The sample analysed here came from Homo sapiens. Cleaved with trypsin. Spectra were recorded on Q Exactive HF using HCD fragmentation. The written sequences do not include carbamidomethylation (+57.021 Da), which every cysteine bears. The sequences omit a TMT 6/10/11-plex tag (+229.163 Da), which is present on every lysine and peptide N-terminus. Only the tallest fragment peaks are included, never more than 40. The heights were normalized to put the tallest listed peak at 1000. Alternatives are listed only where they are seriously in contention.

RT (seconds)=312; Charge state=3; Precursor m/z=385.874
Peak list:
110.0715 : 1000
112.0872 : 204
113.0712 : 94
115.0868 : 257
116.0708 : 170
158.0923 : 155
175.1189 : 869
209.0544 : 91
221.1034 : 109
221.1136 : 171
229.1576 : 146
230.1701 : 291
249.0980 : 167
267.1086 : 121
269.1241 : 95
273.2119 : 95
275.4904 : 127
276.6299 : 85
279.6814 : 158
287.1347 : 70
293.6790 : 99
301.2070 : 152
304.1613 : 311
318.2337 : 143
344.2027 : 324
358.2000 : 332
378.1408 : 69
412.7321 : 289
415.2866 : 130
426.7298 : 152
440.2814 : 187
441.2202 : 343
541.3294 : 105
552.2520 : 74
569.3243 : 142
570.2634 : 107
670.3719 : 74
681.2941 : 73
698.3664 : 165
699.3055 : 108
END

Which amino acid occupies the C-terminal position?
R (arginine).

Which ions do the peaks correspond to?
175.1189 -> y1 +R, 304.1613 -> y2 +E, 441.2202 -> y3 +H, 221.1136 -> y3++, 570.2634 -> y4 +E, 699.3055 -> y5 +E, 301.2070 -> b1 +A, 229.1576 -> b2++ +R, 293.6790 -> b3++ +E, 358.2000 -> b4++ +E, 426.7298 -> b5++ +H, 158.0923 -> y1-NH3, 287.1347 -> y2-NH3, 552.2520 -> y4-H2O, 276.6299 -> y4-H2O++, 681.2941 -> y5-H2O, 440.2814 -> b2-NH3, 569.3243 -> b3-NH3, 698.3664 -> b4-NH3, 273.2119 -> a1, 249.0980 -> int(EH-H2O), 267.1086 -> int(EH), 110.0715 -> imm. H, 112.0872 -> imm. R-NH3, 230.1701 -> whole tag

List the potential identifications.
AREEHER, probability 99%

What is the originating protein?
Hsc70-interacting protein (ST13, P50502), residues 257 to 263.

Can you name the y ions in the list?
y1, y2, y3, y4 and y5.

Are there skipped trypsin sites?
Missed cleavages: 1; C-terminal to R2.